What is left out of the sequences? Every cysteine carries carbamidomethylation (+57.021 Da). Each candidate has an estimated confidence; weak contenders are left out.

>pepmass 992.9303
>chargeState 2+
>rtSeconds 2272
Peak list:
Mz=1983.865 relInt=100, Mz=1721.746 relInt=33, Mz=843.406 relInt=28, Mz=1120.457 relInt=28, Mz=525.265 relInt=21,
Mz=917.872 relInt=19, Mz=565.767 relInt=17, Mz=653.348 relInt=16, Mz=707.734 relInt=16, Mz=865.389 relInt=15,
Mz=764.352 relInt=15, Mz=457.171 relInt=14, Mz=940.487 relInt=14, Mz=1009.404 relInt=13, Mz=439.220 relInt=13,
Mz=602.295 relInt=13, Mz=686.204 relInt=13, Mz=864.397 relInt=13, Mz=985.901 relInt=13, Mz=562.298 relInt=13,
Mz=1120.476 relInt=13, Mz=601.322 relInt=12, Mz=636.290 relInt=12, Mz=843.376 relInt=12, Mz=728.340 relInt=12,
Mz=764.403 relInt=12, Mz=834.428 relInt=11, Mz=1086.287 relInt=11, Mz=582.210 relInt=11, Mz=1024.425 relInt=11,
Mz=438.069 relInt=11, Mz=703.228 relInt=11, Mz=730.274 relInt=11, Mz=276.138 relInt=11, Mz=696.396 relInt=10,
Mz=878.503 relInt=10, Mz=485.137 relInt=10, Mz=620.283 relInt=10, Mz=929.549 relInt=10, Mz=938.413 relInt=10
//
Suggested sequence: none found

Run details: Protein cleavage by trypsin. Data were collected on Q Exactive.